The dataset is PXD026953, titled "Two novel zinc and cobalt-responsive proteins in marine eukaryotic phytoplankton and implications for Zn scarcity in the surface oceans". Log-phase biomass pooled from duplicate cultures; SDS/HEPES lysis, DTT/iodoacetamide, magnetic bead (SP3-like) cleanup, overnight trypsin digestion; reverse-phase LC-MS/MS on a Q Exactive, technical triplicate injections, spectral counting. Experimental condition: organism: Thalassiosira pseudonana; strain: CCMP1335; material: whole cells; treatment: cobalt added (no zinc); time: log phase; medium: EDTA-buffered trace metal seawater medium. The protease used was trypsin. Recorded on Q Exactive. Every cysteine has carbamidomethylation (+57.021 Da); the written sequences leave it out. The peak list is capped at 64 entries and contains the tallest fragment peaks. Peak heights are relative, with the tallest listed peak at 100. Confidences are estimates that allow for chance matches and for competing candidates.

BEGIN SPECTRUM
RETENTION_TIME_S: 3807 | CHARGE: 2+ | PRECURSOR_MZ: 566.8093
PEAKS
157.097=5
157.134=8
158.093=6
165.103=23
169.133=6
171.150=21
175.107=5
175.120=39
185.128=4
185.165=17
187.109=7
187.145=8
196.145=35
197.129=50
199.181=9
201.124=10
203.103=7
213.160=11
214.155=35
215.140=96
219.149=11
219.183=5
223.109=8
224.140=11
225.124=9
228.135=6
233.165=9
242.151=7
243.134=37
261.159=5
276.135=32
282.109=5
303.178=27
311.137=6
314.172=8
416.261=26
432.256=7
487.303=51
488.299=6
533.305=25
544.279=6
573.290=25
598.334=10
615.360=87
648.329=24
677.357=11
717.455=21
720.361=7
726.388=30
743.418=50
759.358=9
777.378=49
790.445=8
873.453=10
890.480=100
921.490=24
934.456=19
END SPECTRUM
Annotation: [(175.120, "y1 +R"), (303.178, "y2 +Q"), (416.261, "y3 +L"), (487.303, "y4 +A"), (615.360, "y5 +Q"), (743.418, "y6 +Q"), (890.480, "y7 +F"), (243.134, "b2 +EI"), (158.093, "y1-NH3"), (598.334, "y5-NH3"), (726.388, "y6-NH3"), (873.453, "y7-NH3"), (225.124, "b2-H2O"), (215.140, "a2"), (157.134, "AL-CO internal"), (185.128, "AL internal"), (214.155, "LQ-CO internal"), (233.165, "IF-CO internal"), (242.151, "LQ internal"), (261.159, "IF internal"), (276.135, "FQ internal")]
Rank 1: EIFQQALQR
Reliability: 99%
Close rivals: none
Explained intensity: 57%; From protein: Uncharacterized protein (THAPSDRAFT_25219, B8CDY2); Precursor neutral mass: 1131.604 Da